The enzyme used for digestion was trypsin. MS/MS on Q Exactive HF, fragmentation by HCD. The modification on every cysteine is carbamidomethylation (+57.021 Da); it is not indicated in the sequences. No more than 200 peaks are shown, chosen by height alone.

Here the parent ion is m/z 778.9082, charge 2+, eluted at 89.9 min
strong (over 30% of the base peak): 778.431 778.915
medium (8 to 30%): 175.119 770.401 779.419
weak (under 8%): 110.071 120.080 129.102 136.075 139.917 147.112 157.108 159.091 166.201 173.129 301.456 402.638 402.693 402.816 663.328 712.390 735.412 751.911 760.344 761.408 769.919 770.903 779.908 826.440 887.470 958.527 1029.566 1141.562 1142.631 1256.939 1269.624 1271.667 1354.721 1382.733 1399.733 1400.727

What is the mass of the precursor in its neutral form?
1555.802 Da, found by subtracting 1.00728 from the m/z and multiplying the difference by 2.

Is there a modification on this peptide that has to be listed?
Nope.

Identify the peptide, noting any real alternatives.
REELIANWEQIR
Posterior probability: 90%

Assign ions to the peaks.
175.119 [y(1)], 1029.566 [y(8)], 1142.631 [y(9)], 1271.667 [y(10)], 1400.727 [y(11)], 712.390 [b(6)], 826.440 [b(7)], 1141.562 [b(9)], 1269.624 [b(10)], 1382.733 [b(11)], 157.108 [y(1)-H2O], 769.919 [p-H2O(2+)], 770.401 [p-NH3(2+)], 778.915 [p(2+)], 159.091 [imm W], 770.903 [p-NH3(2+)+i], 779.419 [p(2+)+i]

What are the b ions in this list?
b6, b7, b9, b10 and b11.